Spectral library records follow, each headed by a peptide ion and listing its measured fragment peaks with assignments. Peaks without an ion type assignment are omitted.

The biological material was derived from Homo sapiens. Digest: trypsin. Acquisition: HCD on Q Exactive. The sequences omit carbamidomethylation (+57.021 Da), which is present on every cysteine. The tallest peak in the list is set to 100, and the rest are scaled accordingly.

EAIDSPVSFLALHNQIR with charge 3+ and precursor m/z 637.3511
157.135 15 int(AI-28), 169.135 34 int(PV-28), 173.094 56 a2, 175.122 24 y1, 183.080 28 b2-18,
185.095 13 int(SP), 185.130 11 int(AI), 187.110 79 int(VS), 197.131 20 int(PV), 201.089 65 b2,
201.126 13 int(ID-28), 229.121 32 int(ID), 235.113 17 int(SF), 284.164 22 int(SPV), 288.210 8 y2,
296.164 21 b3-18, 334.186 11 y5^2, 348.195 10 int(SFL), 411.187 11 b4-18, 431.233 12 int(PVSF),
482.800 10 y8^2, 498.219 13 b5-18, 530.321 37 y4, 556.322 14 y9^2, 599.844 53 y10^2,
649.379 27 y11^2, 650.351 9 y5-17, 667.369 78 y5, 689.390 10 y12-17^2, 697.909 100 y12^2,
732.412 14 y13-18^2, 741.425 46 y13^2, 780.457 55 y6, 789.922 14 y14-18^2, 790.422 20 y14-17^2,
798.942 57 y14^2, 846.480 11 y15-18^2, 851.494 98 y7, 964.581 64 y8, 1111.653 39 y9,
1198.687 76 y10, 1297.740 14 y11
How sure: near certain

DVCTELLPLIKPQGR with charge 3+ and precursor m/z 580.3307
133.045 34 imm(C(cam)), 175.121 2 y1, 183.151 7 int(LP-28), 187.110 88 a2, 199.182 3 int(LL-28),
203.106 2 int(TE-28), 211.147 9 int(LP), 213.090 2 int(TE-18), 215.104 18 b2, 215.143 6 int(EL-28),
225.126 2 int(EL-18), 227.178 3 int(LL), 231.101 14 int(TE), 243.137 8 int(EL), 324.233 5 int(LLP),
326.175 2 int(TEL-18), 344.186 18 int(TEL), 373.120 7 int(CTE-18), 375.137 6 b3, 391.132 15 int(CTE),
406.260 2 y7^2, 440.231 2 y4-17, 452.331 2 int(PLIK), 454.792 66 y8^2, 457.258 34 y4,
504.215 14 int(CTEL), 508.964 4 y13^3, 509.294 5 y13^3 isotope, 511.336 16 y9^2, 567.877 8 y10^2,
585.354 17 y5, 623.383 3 y11-18^2, 632.399 14 y11^2, 682.929 13 y12^2, 698.436 17 y6,
762.944 8 y13^2, 811.527 6 y7, 891.537 3 y8-17, 908.578 100 y8, 1021.662 10 y9,
1134.743 4 y10, 1263.775 3 y11
How sure: near certain

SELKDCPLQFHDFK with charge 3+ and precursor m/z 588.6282
129.104 41 y1-18, 130.087 28 y1-17, 147.114 59 y1, 189.089 22 a2, 217.083 19 b2,
347.171 19 y5^2, 402.198 12 y6-18^2, 409.212 12 y3, 546.269 45 y4, 693.341 100 y5,
804.371 26 y6-17, 821.400 74 y6, 934.487 86 y7
How sure: near certain